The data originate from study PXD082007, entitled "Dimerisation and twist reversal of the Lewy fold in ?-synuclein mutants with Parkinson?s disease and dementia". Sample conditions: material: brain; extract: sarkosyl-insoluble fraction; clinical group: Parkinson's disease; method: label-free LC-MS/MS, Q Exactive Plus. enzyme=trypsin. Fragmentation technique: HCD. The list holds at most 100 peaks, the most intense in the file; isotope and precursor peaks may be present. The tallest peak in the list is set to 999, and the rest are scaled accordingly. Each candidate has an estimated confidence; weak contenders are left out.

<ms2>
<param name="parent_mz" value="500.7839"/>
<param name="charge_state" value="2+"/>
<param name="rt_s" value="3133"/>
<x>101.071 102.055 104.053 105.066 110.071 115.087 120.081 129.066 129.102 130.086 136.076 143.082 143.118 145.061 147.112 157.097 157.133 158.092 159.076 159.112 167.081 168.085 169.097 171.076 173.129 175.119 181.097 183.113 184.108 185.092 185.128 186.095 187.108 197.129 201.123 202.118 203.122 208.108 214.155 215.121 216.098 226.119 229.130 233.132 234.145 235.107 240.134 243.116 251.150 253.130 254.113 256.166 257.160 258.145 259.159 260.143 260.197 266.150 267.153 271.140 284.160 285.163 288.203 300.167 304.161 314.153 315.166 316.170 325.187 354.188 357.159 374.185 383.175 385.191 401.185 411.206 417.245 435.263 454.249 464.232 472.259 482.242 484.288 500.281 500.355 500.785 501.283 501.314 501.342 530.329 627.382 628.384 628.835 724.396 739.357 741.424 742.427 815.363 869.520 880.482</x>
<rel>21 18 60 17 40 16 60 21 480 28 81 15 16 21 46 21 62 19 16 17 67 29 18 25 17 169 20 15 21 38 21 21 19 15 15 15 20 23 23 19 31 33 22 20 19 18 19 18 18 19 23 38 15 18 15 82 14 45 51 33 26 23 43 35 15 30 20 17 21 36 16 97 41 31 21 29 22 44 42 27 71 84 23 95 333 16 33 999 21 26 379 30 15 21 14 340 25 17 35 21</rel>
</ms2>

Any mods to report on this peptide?
No modifications to list.

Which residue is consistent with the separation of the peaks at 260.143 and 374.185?
The interval measures 114.042 and matches asparagine (N), residue mass 114.043.

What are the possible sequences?
MKNPILER [near certain, 99%]

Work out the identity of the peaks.
imm(E) 102.06 | imm(M) 104.05 | y1-NH3 158.09 | y1 175.12 | b2-NH3 243.12 | b2 260.14 | y2 304.16 | int. NPI 325.19 | b3-NH3 357.16 | b3 374.19 | y3 417.25 | y7++ 435.26 | p++ 500.79 | y4 530.33 | y5 627.38 | y5 iso1 628.38 | y6-NH3 724.40 | y6 741.42 | y6 iso1 742.43 | y7 869.52

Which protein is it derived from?
Syntaxin-binding protein 1 (STXBP1, P61764), residues 164 to 171.